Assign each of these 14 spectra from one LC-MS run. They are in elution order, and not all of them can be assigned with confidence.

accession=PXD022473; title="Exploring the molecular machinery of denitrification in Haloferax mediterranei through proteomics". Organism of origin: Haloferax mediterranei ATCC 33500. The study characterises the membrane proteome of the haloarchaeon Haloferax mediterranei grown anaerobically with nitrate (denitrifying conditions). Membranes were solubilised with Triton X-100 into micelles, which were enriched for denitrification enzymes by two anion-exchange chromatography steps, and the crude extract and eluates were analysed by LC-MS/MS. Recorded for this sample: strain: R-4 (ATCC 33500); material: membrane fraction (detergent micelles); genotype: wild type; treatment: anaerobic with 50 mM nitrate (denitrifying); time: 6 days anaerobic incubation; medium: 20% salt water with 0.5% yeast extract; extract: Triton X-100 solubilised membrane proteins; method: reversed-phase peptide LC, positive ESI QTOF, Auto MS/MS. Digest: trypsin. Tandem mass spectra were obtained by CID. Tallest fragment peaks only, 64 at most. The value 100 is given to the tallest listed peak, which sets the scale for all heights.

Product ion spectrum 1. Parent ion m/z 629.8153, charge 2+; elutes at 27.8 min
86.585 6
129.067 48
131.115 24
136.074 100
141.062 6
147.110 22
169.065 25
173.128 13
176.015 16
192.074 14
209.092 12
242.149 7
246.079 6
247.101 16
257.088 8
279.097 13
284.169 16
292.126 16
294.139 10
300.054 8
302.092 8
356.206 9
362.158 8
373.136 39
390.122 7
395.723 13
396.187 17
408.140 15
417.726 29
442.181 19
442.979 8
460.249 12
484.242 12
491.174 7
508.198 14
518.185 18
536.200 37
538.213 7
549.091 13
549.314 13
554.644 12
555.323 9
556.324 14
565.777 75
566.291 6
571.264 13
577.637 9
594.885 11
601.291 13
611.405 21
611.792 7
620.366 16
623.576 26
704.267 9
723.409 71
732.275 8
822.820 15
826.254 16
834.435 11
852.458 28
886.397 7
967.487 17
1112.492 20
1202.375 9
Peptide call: AGYDVAIVERK with a potassium ion in place of a proton (+37.956 Da) (unlocalised)
Confidence: 35%
Peak identities: y1 at 147.110, y7 at 852.458, y8 at 967.487, y8++ at 484.242, y9++ at 565.777, b2 at 129.067, b3 at 292.126, b10 at 1112.492, y7-H2O++ at 417.726, Imm-Y at 136.074

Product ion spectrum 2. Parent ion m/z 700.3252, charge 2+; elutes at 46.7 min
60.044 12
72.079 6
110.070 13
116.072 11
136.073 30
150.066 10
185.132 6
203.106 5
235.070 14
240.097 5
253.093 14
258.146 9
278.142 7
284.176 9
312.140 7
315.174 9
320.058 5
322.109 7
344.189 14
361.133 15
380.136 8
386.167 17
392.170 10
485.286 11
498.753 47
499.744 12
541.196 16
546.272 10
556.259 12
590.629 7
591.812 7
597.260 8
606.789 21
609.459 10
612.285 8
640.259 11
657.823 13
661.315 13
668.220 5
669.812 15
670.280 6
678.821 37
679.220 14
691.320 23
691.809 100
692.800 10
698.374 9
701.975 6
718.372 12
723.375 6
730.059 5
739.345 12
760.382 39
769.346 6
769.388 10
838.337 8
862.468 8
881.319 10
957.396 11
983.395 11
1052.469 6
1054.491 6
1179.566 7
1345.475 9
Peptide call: [Carbamyl]-GSTDHVVDELER
Confidence: 80%
Peak identities: y4 at 546.272, y5 at 661.315, y6 at 760.382, y8++ at 498.753, y9++ at 556.259, y10++ at 606.789, b5 at 541.196, b6 at 640.259, b7 at 739.345, b9 at 983.395, precursor-H2O++ at 691.320, precursor-NH3++ at 691.809, Imm-S at 60.044, Imm-V at 72.079, Imm-H at 110.070

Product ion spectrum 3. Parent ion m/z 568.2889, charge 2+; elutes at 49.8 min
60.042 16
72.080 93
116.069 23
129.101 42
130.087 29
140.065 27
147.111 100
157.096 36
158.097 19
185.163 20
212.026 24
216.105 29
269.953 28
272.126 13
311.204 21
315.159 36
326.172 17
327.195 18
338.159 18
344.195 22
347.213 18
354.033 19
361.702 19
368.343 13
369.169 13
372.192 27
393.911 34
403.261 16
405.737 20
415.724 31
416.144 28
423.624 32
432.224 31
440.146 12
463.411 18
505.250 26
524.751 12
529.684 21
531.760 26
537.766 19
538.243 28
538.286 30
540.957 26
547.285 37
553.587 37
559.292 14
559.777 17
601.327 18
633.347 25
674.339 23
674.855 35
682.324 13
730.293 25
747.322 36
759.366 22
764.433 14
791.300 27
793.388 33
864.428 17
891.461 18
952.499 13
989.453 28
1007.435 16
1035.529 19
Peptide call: unassigned

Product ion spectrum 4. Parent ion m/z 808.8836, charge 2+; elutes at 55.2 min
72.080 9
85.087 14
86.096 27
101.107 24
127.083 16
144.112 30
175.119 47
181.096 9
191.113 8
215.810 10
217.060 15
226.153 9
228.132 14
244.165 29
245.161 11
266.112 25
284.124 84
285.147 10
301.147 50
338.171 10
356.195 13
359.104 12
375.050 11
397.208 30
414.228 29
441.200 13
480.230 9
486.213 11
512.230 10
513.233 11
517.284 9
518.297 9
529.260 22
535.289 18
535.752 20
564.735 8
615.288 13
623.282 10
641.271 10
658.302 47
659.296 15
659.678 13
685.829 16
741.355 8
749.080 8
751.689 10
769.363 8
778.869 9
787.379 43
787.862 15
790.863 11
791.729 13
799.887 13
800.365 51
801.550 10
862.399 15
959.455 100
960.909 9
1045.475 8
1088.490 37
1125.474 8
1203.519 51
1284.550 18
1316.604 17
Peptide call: K[Carbamyl]ELDEPTDEWGVR
Confidence: 85%
Other possibilities: [Carbamyl]-KELDEPTDEWGVR - 5%
Localization is not certain.
Calculated monoisotopic mass: 1615.7478 Da
Error: +3.0 ppm
Share of listed intensity explained: 57%
Peak identities (best match): y1 at 175.119, y4 at 517.284, y7 at 862.399, y8 at 959.455, y8++ at 480.230, y9 at 1088.490, y10 at 1203.519, y11 at 1316.604, b2 at 301.147, b3 at 414.228, b4 at 529.260, b5 at 658.302, b8++ at 486.213, y9-H2O++ at 535.752, b2-NH3 at 284.124, b3-NH3 at 397.208, b4-NH3 at 512.230, b5-NH3 at 641.271, a1 at 144.112, precursor-H2O++ at 799.887, precursor-NH3++ at 800.365, Imm-V at 72.080, Imm-L/I at 86.096

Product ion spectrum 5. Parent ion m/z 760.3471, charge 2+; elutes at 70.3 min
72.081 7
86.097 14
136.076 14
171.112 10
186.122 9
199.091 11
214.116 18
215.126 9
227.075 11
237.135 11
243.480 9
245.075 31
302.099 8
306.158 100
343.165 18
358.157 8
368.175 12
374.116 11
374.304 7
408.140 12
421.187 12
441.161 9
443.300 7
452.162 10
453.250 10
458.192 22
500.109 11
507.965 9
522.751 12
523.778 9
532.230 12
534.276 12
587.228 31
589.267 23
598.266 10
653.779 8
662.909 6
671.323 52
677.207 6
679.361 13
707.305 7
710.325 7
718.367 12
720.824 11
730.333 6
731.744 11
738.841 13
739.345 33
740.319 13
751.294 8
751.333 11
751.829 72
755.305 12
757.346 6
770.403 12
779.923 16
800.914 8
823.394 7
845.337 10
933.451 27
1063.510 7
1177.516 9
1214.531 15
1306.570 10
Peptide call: [Carbamyl]-GIEDEYVHLDMR
Confidence: 85%
Calculated monoisotopic mass: 1518.6773 Da
Error: +1.5 ppm
Share of listed intensity explained: 61%
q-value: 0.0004
Peak identities: y2 at 306.158, y3 at 421.187, y4 at 534.276, y5 at 671.323, y6 at 770.403, y7 at 933.451, y9 at 1177.516, y9++ at 589.267, y10 at 1306.570, y10++ at 653.779, y11++ at 710.325, b2 at 214.116, b3 at 343.165, b4 at 458.192, b5 at 587.228, b10 at 1214.531, y8-H2O++ at 522.751, a2 at 186.122, precursor-H2O++ at 751.333, precursor-NH3++ at 751.829, internal VH at 237.135, internal ED at 245.075, internal IED at 358.157, internal EDE at 374.116, internal DEY at 408.140, Imm-V at 72.081, Imm-L/I at 86.097, Imm-Y at 136.076

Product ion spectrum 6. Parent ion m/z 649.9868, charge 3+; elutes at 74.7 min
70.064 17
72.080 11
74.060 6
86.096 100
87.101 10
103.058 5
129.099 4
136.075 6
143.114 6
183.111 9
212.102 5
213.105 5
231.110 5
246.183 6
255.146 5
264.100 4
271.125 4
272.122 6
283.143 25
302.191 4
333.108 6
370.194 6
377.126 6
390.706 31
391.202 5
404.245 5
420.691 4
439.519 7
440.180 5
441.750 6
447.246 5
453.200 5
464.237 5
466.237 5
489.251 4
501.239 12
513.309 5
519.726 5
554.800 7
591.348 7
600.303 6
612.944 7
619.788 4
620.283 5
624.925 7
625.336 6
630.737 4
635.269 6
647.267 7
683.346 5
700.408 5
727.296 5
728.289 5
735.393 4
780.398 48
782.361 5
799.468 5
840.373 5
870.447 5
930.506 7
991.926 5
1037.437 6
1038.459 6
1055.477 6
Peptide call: YFETDAITNIPNVQSVH
Confidence: 85%
Calculated monoisotopic mass: 1946.9374 Da
Error: +0.6 ppm
Share of listed intensity explained: 55%
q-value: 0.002
Peak identities: y2 at 255.146, y6 at 683.346, y7 at 780.398, y7++ at 390.706, y8++ at 447.246, y10++ at 554.800, b3 at 440.180, b6 at 727.296, b7 at 840.373, b9 at 1055.477, b9-H2O at 1037.437, b9-NH3 at 1038.459, a2 at 283.143, internal PN at 212.102, internal PNVQSV at 625.336, Imm-P at 70.064, Imm-V at 72.080, Imm-T at 74.060, Imm-L/I at 86.096, Imm-Y at 136.075

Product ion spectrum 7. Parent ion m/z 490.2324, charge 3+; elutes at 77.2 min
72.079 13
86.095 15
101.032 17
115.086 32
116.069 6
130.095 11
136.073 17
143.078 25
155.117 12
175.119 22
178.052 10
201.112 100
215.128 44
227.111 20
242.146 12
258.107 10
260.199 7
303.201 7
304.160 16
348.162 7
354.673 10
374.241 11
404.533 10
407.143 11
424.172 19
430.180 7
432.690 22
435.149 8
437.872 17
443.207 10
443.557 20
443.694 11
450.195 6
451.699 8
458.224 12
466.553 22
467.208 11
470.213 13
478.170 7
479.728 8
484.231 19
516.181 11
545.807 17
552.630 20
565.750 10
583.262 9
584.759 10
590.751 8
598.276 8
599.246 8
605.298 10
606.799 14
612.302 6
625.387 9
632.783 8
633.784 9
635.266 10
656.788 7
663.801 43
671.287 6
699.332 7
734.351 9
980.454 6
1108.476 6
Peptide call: AADVVQLEGMLER with a potassium ion in place of a proton (+37.956 Da) (unlocalised)
Confidence: 90%
Peak identities: y1 at 175.119, y2 at 304.160, y5 at 605.298, y7++ at 443.207, y10+++ at 404.533, y11++ at 663.801, y12++ at 699.332, y12+++ at 466.553, b3 at 258.107, a2 at 115.086, precursor-H2O+++ at 484.231, Imm-V at 72.079, Imm-L/I at 86.095

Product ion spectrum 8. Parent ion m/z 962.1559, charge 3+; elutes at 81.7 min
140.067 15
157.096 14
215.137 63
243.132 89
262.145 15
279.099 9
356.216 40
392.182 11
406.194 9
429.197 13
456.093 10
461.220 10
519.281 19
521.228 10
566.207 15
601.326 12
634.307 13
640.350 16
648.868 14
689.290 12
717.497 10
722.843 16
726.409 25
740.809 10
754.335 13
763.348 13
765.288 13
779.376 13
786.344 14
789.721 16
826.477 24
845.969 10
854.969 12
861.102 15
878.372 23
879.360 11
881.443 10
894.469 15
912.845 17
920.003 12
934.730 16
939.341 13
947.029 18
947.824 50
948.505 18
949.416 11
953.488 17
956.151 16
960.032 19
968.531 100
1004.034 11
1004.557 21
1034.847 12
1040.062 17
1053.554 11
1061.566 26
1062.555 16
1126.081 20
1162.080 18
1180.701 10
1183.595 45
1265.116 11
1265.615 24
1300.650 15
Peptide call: IELYDEDAPSEK[Carbamyl]GVDLQLPKPIESR
Confidence: 80%
Peak identities: y5 at 601.326, y7 at 826.477, y10 at 1180.701, y13++ at 726.409, y16++ at 920.003, y17++ at 968.531, y18++ at 1004.034, y19++ at 1061.566, y20++ at 1126.081, y21++ at 1183.595, y22++ at 1265.116, y23+++ at 881.443, b2 at 243.132, b3 at 356.216, b4 at 519.281, b5 at 634.307, b6 at 763.348, b7 at 878.372, b8 at 949.416, y17-NH3++ at 960.032, a2 at 215.137, precursor-H2O+++ at 956.151, internal GV at 157.096, internal YD at 279.099, internal LYD at 392.182, internal ELY at 406.194, y22++ isotope at 1265.615

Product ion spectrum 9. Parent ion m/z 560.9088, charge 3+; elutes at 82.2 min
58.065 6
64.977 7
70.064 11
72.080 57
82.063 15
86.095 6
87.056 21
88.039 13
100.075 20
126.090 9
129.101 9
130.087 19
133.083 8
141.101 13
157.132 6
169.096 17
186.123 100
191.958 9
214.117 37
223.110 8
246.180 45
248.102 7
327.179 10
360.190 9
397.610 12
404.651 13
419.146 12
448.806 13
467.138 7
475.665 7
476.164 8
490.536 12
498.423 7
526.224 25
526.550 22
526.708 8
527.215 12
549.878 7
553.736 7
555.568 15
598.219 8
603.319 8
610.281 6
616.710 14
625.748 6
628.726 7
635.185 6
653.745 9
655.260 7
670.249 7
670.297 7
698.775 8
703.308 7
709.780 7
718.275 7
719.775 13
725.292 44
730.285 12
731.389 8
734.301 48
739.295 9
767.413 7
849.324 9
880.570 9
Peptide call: NVASDFYDALDGEVK and a calcium ion in place of two protons (+37.947 Da), position not fixed by the fragments
Confidence: 35%
Peak identities: y2 at 246.180, y7 at 731.389, y11++ at 655.260, y12++ at 698.775, y13++ at 734.301, b2 at 214.117, y1-H2O at 129.101, y1-NH3 at 130.087, y13-H2O++ at 725.292, a1 at 87.056, a2 at 186.123, Imm-V at 72.080, Imm-L/I at 86.095, Imm-D at 88.039

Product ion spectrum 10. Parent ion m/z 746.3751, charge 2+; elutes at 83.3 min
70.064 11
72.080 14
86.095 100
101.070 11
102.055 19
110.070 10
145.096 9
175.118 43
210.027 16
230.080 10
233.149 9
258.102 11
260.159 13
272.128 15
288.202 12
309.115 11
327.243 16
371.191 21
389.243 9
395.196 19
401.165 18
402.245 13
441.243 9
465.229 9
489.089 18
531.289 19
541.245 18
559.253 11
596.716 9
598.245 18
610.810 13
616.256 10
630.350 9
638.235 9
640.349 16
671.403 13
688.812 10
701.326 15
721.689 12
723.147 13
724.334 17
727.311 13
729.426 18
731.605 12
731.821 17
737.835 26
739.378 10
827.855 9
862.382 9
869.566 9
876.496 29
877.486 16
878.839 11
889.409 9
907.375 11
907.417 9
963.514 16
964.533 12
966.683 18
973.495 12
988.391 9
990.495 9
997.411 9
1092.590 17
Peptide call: [Carbamyl]-DLEQSFVVENLR
Confidence: 90%
Calculated monoisotopic mass: 1490.7365 Da
Error: -0.6 ppm
Share of listed intensity explained: 42%
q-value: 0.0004
Peak identities: y1 at 175.118, y2 at 288.202, y3 at 402.245, y4 at 531.289, y5 at 630.350, y6 at 729.426, y7 at 876.496, y8 at 963.514, y10++ at 610.810, b2 at 272.128, b3 at 401.165, b5 at 616.256, b7 at 862.382, b5-H2O at 598.245, internal LEQ at 371.191, Imm-V at 72.080, Imm-L/I at 86.095, Imm-Q at 101.070, Imm-E at 102.055

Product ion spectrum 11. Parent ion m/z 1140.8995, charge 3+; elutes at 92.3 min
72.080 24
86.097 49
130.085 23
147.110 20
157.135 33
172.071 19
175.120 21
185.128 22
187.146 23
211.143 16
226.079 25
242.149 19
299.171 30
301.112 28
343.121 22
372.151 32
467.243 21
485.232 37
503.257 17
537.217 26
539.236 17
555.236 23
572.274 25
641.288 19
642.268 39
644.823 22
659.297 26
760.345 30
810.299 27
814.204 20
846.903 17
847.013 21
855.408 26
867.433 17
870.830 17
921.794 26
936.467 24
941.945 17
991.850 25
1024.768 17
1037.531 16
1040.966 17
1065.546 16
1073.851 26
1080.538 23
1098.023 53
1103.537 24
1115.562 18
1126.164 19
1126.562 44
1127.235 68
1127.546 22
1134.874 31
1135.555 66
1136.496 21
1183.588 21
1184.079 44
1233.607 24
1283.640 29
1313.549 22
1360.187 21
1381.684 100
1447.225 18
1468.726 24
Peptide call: IANGESSPVTVK[Carbamyl]PYELEQFGDLERDEIVDK
Confidence: 40%
Peak identities: y1 at 147.110, y11++ at 644.823, y14++ at 846.903, y18++ at 1098.023, y19++ at 1183.588, y21++ at 1283.640, y23++ at 1381.684, y25++ at 1468.726, b2 at 185.128, b3 at 299.171, b5 at 485.232, b6 at 572.274, b7 at 659.297, b9 at 855.408, y1-NH3 at 130.085, b6-NH3 at 555.236, b7-H2O at 641.288, b7-NH3 at 642.268, b11-H2O at 1037.531, a2 at 157.135, precursor-H2O+++ at 1134.874, internal NG at 172.071, internal NGE at 301.112, internal ANGE at 372.151, internal PYELEQ at 760.345, Imm-V at 72.080, Imm-L/I at 86.097

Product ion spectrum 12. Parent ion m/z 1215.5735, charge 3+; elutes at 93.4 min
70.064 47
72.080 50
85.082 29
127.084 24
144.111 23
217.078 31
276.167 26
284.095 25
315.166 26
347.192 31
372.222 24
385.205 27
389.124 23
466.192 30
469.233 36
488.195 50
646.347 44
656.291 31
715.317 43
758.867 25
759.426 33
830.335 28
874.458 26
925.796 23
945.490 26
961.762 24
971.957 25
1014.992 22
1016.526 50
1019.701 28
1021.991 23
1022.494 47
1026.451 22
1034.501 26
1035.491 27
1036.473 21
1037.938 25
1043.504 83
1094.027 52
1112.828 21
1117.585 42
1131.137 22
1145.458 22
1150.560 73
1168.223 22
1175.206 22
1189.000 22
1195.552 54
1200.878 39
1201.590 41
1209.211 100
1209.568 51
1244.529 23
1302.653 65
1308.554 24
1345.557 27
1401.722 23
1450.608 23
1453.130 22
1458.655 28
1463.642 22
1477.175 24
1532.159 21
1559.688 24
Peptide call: GDTDVQVDGEEVTLTGPDK[Carbamyl]EDVGQTAADIEQLTR
Confidence: 70%
Peak identities: y2 at 276.167, y5 at 646.347, y6 at 759.426, y7 at 874.458, y8 at 945.490, y9 at 1016.526, y10 at 1117.585, y12 at 1302.653, y13 at 1401.722, y14++ at 758.867, y18++ at 1014.992, y19++ at 1043.504, y20++ at 1094.027, y21++ at 1150.560, b4 at 389.124, b5 at 488.195, b7 at 715.317, b8 at 830.335, b11 at 1145.458, b12 at 1244.529, b13 at 1345.557, b14 at 1458.655, b15 at 1559.688, y3-NH3 at 372.222, y5-NH3++ at 315.166, y19-H2O++ at 1034.501, precursor-H2O+++ at 1209.568, internal DT at 217.078, Imm-P at 70.064, Imm-V at 72.080

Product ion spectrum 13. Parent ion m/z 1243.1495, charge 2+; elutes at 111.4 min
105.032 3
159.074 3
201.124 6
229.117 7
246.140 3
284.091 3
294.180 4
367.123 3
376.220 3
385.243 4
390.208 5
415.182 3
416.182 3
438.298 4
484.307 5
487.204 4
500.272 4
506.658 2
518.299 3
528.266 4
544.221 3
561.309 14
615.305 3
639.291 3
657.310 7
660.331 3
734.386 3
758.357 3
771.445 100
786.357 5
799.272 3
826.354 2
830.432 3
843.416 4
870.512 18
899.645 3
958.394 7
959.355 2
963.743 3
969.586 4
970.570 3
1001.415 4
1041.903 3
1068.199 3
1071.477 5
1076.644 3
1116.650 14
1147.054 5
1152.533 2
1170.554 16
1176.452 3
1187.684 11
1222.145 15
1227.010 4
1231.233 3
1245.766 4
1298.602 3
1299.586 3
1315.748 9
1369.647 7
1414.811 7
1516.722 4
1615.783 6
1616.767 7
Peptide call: DALDIEEGDLVQAFVVPIK[Carbamyl]QSR
Confidence: 90%
Calculated monoisotopic mass: 2484.2860 Da
Error: -0.6 ppm
Share of listed intensity explained: 69%
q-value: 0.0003
Peak identities: y3 at 390.208, y4 at 561.309, y6 at 771.445, y7 at 870.512, y8 at 969.586, y9 at 1116.650, y10 at 1187.684, y11 at 1315.748, y12 at 1414.811, b4 at 415.182, b5 at 528.266, b6 at 657.310, b7 at 786.357, b9 at 958.394, b10 at 1071.477, b11 at 1170.554, b12 at 1298.602, b13 at 1369.647, b14 at 1516.722, b15 at 1615.783, b6-H2O at 639.291, b11-H2O at 1152.533, a2 at 159.074, a5 at 500.272, a7 at 758.357, internal LD-CO at 201.124, internal LD at 229.117, internal DIEE at 487.204

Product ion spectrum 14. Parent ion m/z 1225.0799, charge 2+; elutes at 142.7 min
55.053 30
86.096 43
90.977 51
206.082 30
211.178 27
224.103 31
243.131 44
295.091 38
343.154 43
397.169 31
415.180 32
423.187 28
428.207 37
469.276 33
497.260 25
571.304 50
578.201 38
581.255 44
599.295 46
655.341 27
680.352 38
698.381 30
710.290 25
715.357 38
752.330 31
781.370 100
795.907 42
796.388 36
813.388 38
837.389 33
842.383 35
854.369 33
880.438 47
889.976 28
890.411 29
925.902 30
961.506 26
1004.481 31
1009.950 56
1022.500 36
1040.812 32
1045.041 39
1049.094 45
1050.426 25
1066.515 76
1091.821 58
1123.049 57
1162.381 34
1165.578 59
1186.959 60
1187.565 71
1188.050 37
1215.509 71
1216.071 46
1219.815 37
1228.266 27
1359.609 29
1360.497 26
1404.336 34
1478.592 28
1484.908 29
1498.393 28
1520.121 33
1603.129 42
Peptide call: LGADELVDADADELAAVAQELLEG, carrying a sodium ion in place of a proton (+21.982 Da) at an undetermined site
Confidence: 40%
Peak identities: y7 at 781.370, y8 at 880.438, y10 at 1022.500, b6 at 599.295, b7 at 698.381, b8 at 813.388, y10-H2O at 1004.481, b7-H2O at 680.352, a6 at 571.304, precursor-H2O++ at 1216.071, Imm-L/I at 86.096